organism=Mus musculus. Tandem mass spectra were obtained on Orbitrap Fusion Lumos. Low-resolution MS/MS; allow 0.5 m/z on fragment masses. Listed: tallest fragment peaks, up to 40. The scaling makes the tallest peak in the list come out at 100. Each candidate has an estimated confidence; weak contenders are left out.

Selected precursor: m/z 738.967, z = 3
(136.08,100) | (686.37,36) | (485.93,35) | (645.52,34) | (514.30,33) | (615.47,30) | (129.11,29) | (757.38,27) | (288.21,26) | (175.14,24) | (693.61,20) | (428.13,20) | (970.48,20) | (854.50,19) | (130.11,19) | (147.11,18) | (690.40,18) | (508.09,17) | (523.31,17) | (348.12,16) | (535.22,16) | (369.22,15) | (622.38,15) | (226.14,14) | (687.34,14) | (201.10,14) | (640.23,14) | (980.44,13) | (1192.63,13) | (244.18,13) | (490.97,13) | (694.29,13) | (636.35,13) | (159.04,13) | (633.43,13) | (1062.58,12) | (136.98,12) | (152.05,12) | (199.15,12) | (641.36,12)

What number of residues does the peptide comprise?
20 amino acid residues.

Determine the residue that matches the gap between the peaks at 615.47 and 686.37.
It works out to 70.90, which fits alanine (A) (residue mass 71.04).

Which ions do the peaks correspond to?
175.14: y1 +R; 288.21: y2 +I; 514.30: y4 +PE; 615.47: y5 +T; 686.37: y6 +A; 757.38: y7 +A; 854.50: y8 +P; 694.29: y13^2; 980.44: y10-98; 490.97: y10-98^2; 1192.63: y12-98; 369.22: b4-98; 645.52: y13-98^2 or y12^2; 687.34: y6 iso1

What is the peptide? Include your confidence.
GNKS[Phospho]PS[Phospho]PPPDGS[Phospho]PAATPEIR (prob. 99%)

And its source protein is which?
Myc box-dependent-interacting protein 1 (Bin1, O08539), residues 293 to 312.

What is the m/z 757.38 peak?
m/z 757.38 corresponds to y7, i.e. the last 7 residues (AATPEIR), charge 1+.

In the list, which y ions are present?
y1, y2, y4, y5, y6, y7, y8 and y13.